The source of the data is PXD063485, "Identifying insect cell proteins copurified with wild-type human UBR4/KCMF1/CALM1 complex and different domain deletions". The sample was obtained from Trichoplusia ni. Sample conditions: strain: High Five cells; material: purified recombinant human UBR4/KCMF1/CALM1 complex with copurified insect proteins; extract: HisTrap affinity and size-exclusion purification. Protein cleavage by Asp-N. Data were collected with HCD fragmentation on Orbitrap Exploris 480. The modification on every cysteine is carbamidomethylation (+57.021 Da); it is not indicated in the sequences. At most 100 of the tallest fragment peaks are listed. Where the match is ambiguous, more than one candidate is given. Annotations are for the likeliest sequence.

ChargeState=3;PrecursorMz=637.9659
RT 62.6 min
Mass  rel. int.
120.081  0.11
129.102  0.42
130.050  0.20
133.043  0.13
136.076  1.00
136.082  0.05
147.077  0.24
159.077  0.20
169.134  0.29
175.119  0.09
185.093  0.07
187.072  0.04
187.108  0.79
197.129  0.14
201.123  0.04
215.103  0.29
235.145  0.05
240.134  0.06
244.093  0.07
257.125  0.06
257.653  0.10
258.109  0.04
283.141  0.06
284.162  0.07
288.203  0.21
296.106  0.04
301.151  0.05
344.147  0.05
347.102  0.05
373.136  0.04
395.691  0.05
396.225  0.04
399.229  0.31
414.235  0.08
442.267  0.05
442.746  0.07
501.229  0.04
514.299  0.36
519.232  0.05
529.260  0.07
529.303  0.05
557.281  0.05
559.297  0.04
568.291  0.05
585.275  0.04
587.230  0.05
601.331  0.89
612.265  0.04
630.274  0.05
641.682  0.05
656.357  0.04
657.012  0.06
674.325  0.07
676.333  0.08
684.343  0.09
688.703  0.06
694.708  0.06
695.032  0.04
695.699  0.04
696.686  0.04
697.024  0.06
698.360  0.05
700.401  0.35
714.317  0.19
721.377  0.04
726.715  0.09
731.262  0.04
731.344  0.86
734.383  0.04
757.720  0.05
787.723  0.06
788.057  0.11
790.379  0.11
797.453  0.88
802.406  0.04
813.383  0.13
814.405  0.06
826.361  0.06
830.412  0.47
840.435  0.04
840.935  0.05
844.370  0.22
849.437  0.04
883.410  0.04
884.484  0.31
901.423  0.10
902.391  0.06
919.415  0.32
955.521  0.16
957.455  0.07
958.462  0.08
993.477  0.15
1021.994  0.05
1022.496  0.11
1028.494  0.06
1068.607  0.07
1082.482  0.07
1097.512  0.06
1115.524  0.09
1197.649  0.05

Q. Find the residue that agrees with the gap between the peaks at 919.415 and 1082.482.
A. Observed difference: 163.067. Matching residue: tyrosine (Y). Residue mass: 163.063.

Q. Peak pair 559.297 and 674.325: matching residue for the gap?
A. The difference is 115.028, which corresponds to aspartate (D), residue mass 115.027.

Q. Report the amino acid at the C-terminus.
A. It is glutamine (Q).

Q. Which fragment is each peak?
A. {"147.077": "y1", "559.297": "y5", "674.325": "y6", "731.344": "y7", "830.412": "y8", "993.477": "y9", "301.151": "b3", "414.235": "b4", "529.260": "b5", "676.333": "b6", "790.379": "b7", "395.691": "b7^2+", "919.415": "b8", "1082.482": "b9", "883.410": "b16^2+", "130.050": "y1-NH3", "257.125": "y2-H2O", "258.109": "y2-NH3", "714.317": "y7-NH3", "813.383": "y8-NH3", "283.141": "b3-H2O", "396.225": "b4-H2O", "902.391": "b8-NH3", "120.081": "immonium F", "136.076": "immonium Y"}

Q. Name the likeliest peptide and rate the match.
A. DGKIDFNEYVGDRGAQQ
Reliability: 99%

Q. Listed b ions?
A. b3, b4, b5, b6, b7, b8, b9 and b16.

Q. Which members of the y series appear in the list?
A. y1, y5, y6, y7, y8 and y9.

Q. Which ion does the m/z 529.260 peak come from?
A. Ion: b5. m/z: 529.260. Corresponds to the first 5 residues (DGKID), charge 1+.